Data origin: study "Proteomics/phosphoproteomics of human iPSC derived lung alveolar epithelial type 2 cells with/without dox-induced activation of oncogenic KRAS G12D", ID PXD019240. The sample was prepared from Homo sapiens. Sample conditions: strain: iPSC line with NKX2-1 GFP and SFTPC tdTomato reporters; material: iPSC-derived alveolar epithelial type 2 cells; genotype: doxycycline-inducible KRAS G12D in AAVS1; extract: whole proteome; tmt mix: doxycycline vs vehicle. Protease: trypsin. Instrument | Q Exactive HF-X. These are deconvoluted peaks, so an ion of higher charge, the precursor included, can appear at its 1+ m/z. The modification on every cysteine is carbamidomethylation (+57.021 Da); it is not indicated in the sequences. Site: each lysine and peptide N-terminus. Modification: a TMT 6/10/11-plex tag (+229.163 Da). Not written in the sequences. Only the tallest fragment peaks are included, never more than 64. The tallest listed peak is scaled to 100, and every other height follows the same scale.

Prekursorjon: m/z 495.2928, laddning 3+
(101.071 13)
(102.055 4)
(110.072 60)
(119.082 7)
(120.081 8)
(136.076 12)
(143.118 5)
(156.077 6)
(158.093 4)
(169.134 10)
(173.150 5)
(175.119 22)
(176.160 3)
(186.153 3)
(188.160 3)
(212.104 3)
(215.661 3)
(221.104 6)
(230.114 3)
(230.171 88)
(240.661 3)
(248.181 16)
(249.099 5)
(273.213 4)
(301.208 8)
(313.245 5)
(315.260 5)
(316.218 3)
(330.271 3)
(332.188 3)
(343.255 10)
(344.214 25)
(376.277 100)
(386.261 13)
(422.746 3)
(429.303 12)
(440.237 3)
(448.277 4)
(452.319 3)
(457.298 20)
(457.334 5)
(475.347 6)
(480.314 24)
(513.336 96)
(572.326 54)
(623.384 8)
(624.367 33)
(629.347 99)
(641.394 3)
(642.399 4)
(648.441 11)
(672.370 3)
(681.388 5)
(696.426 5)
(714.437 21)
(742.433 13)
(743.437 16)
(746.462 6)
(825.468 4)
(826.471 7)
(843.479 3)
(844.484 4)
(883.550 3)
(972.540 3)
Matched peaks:
376.28 y1 +K
513.34 y2 +H
641.39 y3 +Q
344.21 b1 +N
457.30 b2 +I
572.33 b3 +N[+0.9840]
629.35 b4 +G
742.43 b5 +I
843.48 b6 +T
623.38 y3-H2O
624.37 y3-NH3
825.47 b6-H2O
316.22 a1
429.30 a2
714.44 a5
212.10 internal TQ-H2O
230.11 internal TQ
101.07 immonium Q
110.07 immonium H
230.17 cleaved tag
Best match: NIN[+0.9840]GITQHK [0.99]
PTMs: deamidation on N3 | Formula: C59[13C]8H112N16[15N]2O19 | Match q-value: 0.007 | Protein's organism: Homo sapiens | Stretches of unproven order: none